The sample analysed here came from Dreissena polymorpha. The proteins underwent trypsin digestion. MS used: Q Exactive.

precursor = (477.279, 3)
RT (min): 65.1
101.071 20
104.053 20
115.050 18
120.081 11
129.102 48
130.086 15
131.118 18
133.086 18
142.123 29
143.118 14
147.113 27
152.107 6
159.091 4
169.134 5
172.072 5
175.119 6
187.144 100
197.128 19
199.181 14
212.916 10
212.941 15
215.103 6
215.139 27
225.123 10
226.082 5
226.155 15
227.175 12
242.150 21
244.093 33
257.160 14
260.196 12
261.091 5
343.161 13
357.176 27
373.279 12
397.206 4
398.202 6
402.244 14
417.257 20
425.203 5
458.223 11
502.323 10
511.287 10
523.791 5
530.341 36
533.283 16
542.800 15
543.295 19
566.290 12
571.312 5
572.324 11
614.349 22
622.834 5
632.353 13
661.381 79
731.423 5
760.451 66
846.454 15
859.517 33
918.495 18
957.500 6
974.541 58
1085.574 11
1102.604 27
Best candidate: ITLQDVVMLNRK (confident, 99%)
PTMs: none | Molecular formula: C62H112N18O18S | Calculated mass: 1428.8123 Da | Intensity explained: 65% | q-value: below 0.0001 | From protein: Ras GTPase-activating-like protein IQGAP1 (DPMN_106592, A0A9D4K591) | Residues: 1047-1058 | Protein's organism: Dreissena polymorpha
Marked peaks: 147.113 y1 +K | 417.257 y3 +NR | 530.341 y4 +L | 661.381 y5 +M | 760.451 y6 +V | 859.517 y7 +V | 974.541 y8 +D | 1102.604 y9 +Q | 215.139 b2 +IT | 571.312 b5 +LQD | 129.102 y1-H2O | 130.086 y1-NH3 | 257.160 y4-NH3²⁺ | 1085.574 y9-NH3 | 542.800 y9-H2O²⁺ | 543.295 y9-NH3²⁺ | 197.128 b2-H2O | 187.144 a2 | 215.103 internal DV | 242.150 internal LQ | 244.093 internal QD | 343.161 internal QDV | 357.176 internal LQD | 458.223 internal TLQD | 101.071 immonium Q | 104.053 immonium M